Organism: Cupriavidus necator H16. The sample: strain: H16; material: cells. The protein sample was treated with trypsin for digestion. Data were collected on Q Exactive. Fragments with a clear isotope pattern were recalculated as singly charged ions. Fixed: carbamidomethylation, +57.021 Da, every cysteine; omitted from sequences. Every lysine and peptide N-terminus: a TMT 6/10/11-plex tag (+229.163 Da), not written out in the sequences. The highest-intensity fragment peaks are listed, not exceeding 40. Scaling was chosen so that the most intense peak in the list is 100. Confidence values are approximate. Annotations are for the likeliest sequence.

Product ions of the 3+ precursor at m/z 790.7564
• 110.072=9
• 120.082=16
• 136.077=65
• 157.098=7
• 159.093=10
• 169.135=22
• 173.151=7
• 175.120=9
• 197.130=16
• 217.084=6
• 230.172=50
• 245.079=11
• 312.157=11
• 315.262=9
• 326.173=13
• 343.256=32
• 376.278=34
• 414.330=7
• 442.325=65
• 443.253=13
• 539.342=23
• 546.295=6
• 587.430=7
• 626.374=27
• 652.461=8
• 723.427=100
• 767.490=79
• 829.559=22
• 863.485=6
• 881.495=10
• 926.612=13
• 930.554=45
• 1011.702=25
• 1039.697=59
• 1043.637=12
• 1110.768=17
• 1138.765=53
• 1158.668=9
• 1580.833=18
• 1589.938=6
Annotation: {"376.28": "y1 +K", "539.34": "y2 +Y", "626.37": "y3 +S", "723.43": "y4 +P", "881.50": "y6 +GT", "343.26": "b1 +L", "442.33": "b2 +V", "652.46": "b4 +PL", "767.49": "b5 +D", "930.55": "b6 +Y", "1043.64": "b7 +I", "1158.67": "b8 +D", "863.49": "y6-H2O", "315.26": "a1", "414.33": "a2", "169.14": "int VP-CO", "197.13": "int VP", "217.08": "int DE-CO", "245.08": "int DE", "326.17": "int PLD", "136.08": "imm. Y", "230.17": "intact tag"}
Sequence: LVPLDYIDEDSGTPSYK 0.99
Modified residues: only the fixed ones
Chemical formula: C102[13C]8H170N20[15N]2O35
Theoretical neutral mass: 2369.2408 Da
Share of listed intensity explained: 68%
Source protein: FdhF/YdeP family oxidoreductase (cbbB, Q0K1F2)
Position in protein: 729-745
Protein's organism: Cupriavidus necator
Order taken from the database: P3-L4, E9-S11, G12-T13